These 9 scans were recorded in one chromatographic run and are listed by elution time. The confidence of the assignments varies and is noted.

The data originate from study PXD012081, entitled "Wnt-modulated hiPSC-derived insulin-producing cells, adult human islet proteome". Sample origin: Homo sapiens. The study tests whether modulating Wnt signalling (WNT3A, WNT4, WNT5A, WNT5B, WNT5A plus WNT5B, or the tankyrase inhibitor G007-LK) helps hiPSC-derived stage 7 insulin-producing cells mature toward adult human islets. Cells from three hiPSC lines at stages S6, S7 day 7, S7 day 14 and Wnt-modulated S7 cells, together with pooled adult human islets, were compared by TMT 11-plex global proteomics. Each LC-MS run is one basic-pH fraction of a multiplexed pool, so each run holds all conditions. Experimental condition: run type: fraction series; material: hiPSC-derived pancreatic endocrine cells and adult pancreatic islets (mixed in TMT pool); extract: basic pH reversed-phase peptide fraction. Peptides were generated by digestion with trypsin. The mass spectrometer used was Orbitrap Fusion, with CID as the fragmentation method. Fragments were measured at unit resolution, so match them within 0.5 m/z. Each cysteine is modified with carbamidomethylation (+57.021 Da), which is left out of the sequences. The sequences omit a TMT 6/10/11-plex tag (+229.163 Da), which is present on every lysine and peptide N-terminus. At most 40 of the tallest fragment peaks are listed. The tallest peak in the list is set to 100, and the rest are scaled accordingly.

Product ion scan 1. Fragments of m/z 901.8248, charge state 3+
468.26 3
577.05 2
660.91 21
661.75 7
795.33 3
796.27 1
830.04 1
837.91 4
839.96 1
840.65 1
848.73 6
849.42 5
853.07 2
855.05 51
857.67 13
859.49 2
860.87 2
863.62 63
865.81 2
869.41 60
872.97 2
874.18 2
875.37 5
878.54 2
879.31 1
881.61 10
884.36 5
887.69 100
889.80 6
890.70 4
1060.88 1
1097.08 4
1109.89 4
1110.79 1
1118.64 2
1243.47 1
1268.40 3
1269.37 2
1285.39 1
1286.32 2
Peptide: no confident match

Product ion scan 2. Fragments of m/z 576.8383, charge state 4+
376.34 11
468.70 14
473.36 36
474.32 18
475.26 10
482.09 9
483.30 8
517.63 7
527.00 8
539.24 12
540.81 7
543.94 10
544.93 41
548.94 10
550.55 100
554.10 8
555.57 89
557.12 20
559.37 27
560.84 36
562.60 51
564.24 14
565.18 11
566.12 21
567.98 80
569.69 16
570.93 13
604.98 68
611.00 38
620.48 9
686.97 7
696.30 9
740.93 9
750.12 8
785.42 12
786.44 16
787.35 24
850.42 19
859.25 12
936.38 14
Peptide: not identified

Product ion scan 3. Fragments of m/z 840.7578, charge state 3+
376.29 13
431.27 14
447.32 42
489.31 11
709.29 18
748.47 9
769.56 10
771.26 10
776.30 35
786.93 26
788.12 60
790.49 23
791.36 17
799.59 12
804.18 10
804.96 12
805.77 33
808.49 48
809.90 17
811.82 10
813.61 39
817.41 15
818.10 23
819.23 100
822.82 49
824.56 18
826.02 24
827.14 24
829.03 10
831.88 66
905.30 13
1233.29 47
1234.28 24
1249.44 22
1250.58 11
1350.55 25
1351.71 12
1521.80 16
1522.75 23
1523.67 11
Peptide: no peptide assigned

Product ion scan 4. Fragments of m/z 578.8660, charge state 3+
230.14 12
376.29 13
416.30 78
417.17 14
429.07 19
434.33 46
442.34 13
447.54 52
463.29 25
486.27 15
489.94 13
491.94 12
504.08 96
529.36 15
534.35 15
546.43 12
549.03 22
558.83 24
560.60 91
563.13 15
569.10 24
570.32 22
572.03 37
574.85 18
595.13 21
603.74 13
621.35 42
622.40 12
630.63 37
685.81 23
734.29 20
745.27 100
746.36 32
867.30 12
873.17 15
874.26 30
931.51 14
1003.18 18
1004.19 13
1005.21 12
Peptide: no peptide assigned

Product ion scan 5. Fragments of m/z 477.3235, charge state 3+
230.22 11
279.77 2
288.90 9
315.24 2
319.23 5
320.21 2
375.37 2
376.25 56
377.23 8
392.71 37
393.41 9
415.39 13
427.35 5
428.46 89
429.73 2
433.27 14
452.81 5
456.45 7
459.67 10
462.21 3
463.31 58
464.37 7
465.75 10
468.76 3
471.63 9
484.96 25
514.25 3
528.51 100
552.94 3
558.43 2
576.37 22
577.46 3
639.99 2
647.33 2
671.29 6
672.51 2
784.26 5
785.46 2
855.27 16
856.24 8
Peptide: unassigned

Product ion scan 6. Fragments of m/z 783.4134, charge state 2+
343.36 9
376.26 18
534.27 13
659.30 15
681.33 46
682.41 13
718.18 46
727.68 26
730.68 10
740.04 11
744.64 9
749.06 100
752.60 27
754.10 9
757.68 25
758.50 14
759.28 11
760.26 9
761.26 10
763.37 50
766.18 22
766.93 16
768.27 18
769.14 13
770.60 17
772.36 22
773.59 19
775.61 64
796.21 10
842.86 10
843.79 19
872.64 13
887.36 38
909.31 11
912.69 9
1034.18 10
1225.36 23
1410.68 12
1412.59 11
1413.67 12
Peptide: none found

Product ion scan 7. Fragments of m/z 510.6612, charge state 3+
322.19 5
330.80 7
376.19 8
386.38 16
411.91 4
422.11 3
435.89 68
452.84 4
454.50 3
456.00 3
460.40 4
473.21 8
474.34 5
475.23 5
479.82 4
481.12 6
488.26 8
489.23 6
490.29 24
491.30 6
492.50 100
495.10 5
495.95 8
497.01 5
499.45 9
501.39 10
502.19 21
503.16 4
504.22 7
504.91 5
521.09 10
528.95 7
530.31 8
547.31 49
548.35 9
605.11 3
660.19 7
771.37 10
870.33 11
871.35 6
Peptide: EVTIVVLGNK
Confidence: 85%
Alternative assignments: none of these (15%)
PTMs: only the fixed ones
Precursor mass error: +1.5 ppm
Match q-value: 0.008
Protein's organism: Homo sapiens
Interpreted peaks: 376.19 y1 | 490.29 y2 | 547.31 y3 | 660.19 y4 | 771.37 b5 | 386.38 b5²⁺ | 870.33 b6 | 435.89 b6²⁺ | 492.50 b7²⁺ | 521.09 b8²⁺ | 473.21 y2-NH3 | 491.30 y2 13C | 548.35 y3 13C | 871.35 b6 13C

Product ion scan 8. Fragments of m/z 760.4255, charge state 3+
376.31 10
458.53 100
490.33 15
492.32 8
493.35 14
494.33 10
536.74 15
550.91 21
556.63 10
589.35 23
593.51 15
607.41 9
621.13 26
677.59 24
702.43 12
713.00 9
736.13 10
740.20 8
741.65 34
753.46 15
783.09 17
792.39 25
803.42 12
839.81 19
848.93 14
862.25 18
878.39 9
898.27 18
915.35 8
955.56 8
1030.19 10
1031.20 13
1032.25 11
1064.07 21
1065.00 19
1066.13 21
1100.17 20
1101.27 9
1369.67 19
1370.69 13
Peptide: none found

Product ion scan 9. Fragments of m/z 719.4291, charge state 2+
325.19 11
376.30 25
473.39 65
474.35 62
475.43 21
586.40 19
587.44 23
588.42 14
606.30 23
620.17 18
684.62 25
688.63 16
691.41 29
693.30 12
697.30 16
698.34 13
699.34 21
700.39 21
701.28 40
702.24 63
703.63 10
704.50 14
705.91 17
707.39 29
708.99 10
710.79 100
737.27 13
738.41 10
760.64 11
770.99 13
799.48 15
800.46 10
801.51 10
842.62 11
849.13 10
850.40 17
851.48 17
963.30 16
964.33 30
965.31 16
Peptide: none found